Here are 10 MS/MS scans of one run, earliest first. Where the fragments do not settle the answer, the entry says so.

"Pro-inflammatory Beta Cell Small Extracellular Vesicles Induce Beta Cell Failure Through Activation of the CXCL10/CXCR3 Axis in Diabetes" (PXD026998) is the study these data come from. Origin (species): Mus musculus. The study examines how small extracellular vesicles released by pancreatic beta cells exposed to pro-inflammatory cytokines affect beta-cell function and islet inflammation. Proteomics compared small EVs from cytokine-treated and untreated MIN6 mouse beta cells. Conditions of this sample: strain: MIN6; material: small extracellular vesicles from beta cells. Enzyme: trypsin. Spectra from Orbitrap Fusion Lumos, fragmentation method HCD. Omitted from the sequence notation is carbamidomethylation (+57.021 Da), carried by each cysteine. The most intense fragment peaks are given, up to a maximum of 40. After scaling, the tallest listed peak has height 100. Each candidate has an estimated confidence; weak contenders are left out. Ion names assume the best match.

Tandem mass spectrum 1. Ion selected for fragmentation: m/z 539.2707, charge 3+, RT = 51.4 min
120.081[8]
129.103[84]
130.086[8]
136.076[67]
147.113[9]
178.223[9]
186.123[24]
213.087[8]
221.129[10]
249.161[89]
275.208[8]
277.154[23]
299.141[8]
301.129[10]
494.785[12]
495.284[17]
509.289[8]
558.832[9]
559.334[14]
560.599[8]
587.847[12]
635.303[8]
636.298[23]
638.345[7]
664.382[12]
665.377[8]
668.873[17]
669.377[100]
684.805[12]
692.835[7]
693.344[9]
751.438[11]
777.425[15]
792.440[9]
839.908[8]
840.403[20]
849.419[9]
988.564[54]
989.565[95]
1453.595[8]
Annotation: nothing assigned
Leading candidate: not identified

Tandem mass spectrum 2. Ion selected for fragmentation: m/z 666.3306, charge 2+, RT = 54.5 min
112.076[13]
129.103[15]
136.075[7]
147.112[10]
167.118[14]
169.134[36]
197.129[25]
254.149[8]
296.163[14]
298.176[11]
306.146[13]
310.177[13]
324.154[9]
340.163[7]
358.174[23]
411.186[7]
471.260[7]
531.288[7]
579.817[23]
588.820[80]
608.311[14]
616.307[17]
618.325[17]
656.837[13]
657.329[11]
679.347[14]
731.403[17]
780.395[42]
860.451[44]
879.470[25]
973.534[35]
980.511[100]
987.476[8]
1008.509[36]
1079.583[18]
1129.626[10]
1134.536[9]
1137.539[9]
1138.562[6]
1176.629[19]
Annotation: nothing assigned
Leading candidate: unknown
Part of the spectrum fits: GVPVTVTAGVSMSK, 2+, precursor 666.87. Ions: y1 at 147.112 | b3 at 254.149 | y6 at 608.311 | y7 at 679.347 | y8 at 780.395 | y10 at 980.511 | y11 at 1079.583 | y12 at 1176.629

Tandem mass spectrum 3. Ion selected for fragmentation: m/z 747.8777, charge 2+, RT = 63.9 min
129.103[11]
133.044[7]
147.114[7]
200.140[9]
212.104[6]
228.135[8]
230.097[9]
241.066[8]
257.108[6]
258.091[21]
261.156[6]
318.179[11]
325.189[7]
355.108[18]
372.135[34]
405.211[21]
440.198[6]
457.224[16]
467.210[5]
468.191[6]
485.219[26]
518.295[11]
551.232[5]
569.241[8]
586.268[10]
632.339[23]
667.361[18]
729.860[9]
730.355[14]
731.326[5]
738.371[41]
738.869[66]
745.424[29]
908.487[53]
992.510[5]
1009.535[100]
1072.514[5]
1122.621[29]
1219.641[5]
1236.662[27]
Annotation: nothing assigned
Leading candidate: unknown
Part of the spectrum fits: CPNLTYLNLSGNK, 2+, precursor 747.38. Ions: y1 at 147.114 | b2 at 258.091 | y2 at 261.156 | y3 at 318.179 | b3 at 372.135 | y4 at 405.211 | b4 at 485.219 | y5 at 518.295 | b5 at 586.268 | y6 at 632.339 | y7 at 745.424 | y8 at 908.487 | y9 at 1009.535 | y10 at 1122.621 | y11 at 1236.662

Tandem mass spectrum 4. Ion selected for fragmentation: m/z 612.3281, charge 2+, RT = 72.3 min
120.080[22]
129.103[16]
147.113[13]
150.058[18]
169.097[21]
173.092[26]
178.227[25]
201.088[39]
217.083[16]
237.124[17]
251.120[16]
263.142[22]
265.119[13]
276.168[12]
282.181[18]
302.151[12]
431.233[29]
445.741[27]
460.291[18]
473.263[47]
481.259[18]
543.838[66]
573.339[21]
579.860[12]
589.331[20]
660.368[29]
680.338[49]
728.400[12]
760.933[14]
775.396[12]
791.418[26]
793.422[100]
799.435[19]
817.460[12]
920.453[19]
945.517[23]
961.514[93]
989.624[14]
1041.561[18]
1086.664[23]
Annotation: y6 at 680.338 | y7 at 793.422 | b4 at 431.233 | b7 at 728.400 | b8 at 799.435
Leading candidate: M[Oxidation]GLILSPASYR
Confidence: toss-up, 40%

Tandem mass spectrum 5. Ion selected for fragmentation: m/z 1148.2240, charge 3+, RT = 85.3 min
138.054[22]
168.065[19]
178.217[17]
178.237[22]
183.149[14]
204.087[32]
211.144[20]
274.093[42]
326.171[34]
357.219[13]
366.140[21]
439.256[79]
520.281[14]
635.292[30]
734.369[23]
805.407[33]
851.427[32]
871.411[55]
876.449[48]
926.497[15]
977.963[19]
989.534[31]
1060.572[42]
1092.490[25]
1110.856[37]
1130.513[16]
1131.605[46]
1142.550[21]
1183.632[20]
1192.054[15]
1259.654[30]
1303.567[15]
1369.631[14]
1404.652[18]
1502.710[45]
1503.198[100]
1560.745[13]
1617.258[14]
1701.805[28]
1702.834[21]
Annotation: nothing assigned
Leading candidate: no reliable match

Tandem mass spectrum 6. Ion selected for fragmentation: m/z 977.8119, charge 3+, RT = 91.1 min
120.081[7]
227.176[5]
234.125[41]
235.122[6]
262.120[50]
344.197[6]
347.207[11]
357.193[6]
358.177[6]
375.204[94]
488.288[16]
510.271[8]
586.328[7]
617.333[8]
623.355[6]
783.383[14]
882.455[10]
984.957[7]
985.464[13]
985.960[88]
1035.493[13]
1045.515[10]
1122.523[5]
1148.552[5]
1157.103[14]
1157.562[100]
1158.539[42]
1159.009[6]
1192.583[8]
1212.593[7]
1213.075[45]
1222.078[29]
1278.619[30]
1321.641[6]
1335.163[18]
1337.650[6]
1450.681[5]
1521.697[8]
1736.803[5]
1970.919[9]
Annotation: nothing assigned
Leading candidate: not identified
Part of the spectrum fits: NFLIEPFVPHSQAEEFYVCIYATR, 3+, precursor 977.48. Ions: b2 at 262.120 | b3 at 375.204 | b4 at 488.288 | y4 at 510.271 | b5 at 617.333 | y5 at 623.355 | y6 at 783.383 | y7 at 882.455 | y8 at 1045.515 | y9 at 1192.583 | y12 at 1521.697 | y14 at 1736.803 | y16 at 1970.919

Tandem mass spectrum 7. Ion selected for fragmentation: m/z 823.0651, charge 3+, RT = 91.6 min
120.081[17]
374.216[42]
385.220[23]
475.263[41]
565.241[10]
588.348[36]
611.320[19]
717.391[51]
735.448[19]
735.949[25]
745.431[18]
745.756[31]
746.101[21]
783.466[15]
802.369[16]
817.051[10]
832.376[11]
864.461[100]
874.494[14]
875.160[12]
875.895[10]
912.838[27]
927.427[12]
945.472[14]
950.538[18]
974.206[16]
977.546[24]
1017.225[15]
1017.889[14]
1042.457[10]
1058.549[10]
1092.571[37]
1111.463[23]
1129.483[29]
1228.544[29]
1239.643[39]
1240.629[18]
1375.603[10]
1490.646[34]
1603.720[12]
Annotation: nothing assigned
Leading candidate: not identified

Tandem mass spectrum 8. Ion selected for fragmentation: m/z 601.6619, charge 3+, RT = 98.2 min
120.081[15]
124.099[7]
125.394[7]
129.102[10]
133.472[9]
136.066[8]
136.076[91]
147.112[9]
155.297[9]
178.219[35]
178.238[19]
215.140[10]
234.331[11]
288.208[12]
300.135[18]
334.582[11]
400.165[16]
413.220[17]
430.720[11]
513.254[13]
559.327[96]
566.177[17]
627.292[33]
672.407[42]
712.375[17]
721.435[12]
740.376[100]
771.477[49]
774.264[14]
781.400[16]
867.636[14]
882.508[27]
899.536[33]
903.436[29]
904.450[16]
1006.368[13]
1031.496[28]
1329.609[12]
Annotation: nothing assigned
Leading candidate: no reliable match

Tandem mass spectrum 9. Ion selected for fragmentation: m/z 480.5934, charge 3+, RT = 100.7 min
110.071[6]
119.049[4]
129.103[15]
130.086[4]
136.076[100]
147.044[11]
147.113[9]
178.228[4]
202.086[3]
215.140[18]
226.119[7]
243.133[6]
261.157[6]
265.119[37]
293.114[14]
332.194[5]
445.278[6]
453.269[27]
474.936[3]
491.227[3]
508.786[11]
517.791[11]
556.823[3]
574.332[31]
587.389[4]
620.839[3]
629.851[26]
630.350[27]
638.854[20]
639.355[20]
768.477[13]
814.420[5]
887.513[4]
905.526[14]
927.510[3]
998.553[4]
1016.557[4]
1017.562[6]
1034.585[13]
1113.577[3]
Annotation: y7 at 905.526 | y7 2+ at 453.269 | y8 2+ at 517.791 | y9 2+ at 574.332 | y10 2+ at 638.854 | b2 at 293.114 | y7-H2O at 887.513 | y8-H2O at 1016.557 | y8-H2O 2+ at 508.786 | y10-H2O 2+ at 629.851 | a2 at 265.119 | internal EL-CO at 215.140 | internal EL at 243.133 | immonium Y at 136.076 | y10-H2O 2+ isotope at 630.350 | y10 2+ isotope at 639.355
Leading candidate: YELEAFKERVR
Confidence: likely, 80%

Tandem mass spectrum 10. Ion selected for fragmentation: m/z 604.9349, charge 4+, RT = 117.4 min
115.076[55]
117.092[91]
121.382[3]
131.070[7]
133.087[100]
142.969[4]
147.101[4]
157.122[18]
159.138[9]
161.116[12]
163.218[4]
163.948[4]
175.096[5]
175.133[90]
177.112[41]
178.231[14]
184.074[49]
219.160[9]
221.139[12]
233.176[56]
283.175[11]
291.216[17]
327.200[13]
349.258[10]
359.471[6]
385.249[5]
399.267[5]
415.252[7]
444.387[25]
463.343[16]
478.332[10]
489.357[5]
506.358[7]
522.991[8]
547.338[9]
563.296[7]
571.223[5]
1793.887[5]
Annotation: nothing assigned
Leading candidate: no reliable match